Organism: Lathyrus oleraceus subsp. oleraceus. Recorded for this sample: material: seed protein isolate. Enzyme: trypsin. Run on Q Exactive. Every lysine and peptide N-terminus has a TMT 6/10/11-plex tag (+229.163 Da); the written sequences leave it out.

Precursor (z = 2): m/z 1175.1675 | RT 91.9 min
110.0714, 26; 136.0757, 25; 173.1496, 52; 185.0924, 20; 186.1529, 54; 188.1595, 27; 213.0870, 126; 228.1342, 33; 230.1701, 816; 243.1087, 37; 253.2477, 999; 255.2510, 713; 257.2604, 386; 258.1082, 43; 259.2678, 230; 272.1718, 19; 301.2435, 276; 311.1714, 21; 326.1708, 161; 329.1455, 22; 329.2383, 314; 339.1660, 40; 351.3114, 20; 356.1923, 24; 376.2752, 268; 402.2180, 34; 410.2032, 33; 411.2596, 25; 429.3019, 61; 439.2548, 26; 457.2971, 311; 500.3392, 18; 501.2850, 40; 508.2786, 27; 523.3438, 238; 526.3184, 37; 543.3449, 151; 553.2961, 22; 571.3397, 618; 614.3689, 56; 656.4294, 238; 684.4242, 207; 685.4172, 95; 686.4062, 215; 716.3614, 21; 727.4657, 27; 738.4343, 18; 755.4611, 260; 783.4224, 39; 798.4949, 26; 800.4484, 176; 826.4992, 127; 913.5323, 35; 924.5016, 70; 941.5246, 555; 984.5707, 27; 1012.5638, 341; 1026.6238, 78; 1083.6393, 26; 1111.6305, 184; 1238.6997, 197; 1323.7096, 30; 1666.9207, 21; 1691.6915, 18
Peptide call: VQNIAADAVPDLLNYFK
Match confidence: very strong, 99%
Elemental formula: C103[13C]8H175N23[15N]2O30 | Matched intensity: 68% | Bonds covered: 15 of 16 | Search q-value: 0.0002 | Species: Pisum sativum | Precursor neutral mass: 2348.320 Da | Residues whose order the peaks leave open: P10-D11
Fragment assignments: y1 at 376.2752 | y2 at 523.3438 | y3 at 686.4062 | y4 at 800.4484 | y5 at 913.5323 | y6 at 1026.6238 | y8 at 1238.6997 | b1 at 329.2383 | b2 at 457.2971 | b3 at 571.3397 | b4 at 684.4242 | b5 at 755.4611 | b6 at 826.4992 | b7 at 941.5246 | b8 at 1012.5638 | b9 at 1111.6305 | b11 at 1323.7096 | y4-NH3 at 783.4224 | b5-NH3 at 738.4343 | b7-NH3 at 924.5016 | a1 at 301.2435 | a2 at 429.3019 | a3 at 543.3449 | a4 at 656.4294 | a5 at 727.4657 | a8 at 984.5707 | a9 at 1083.6393 | int PD-CO at 185.0924 | int PD at 213.0870 | int NI at 228.1342 | int QN at 243.1087 | int AAD at 258.1082 | int PDL at 326.1708 | int AADA at 329.1455 | int QNI at 356.1923 | int PDLL at 439.2548 | int PDLLN at 553.2961 | int PDLLNY at 716.3614 | imm. Y at 136.0757 | cleaved tag at 230.1701